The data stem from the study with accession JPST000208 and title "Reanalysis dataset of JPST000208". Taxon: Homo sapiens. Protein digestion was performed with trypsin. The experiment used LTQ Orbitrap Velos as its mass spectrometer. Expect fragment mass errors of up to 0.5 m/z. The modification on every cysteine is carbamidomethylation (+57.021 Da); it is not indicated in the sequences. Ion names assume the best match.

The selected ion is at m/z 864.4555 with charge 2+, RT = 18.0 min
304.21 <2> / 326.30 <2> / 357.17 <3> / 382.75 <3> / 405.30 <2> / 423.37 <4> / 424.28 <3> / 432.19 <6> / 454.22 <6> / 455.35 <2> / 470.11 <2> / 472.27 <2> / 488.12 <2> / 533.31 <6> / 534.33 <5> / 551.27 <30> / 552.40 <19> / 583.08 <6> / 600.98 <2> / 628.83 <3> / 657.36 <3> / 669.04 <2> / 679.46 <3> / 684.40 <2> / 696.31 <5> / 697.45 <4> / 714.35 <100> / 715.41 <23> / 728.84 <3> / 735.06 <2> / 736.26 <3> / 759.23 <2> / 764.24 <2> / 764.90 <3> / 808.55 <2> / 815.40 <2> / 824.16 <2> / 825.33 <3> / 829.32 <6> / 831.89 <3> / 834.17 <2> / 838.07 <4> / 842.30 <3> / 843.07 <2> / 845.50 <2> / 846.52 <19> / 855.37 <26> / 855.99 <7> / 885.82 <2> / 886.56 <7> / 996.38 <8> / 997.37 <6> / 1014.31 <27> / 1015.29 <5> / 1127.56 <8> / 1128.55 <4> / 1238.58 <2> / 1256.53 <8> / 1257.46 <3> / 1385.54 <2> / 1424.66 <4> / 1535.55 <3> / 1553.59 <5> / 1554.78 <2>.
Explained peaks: y3 (432.19), b5-H2O (454.22), b5-H2O 13C (455.35), b6-H2O (583.08), y11++ (628.83), y5 (657.36), y6 or b7 (714.35), y13++ (728.84), b8-NH3 (825.33), y7 (829.32), b8 (842.30), precursor-H2O++ (855.37), y8 (886.56), b10-H2O or y9-H2O (996.38), b10 or y9 (1014.31), y10 (1127.56), y10 13C (1128.55), y11-H2O (1238.58), y11 (1256.53), y11 13C (1257.46), y12 (1385.54), b14 (1424.66), b15-H2O (1535.55), b15 (1553.59), b15 13C (1554.78)
Ranking:
1) LSAAEEIQGDGPKKER | near certain, 99%
Monoisotopic mass: 1726.8850 Da | Mass error: +6.6 ppm | Share of listed intensity explained: 57% | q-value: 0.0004 | From protein: Protein PAT1 homolog 1 (PATL1, Q86TB9) | Protein positions: 443-458 | Protein's organism: Homo sapiens | Neutral mass: 1726.896 Da | Residues the ladder does not order: L1-A3, I7-Q8, D10-G11, P12-K13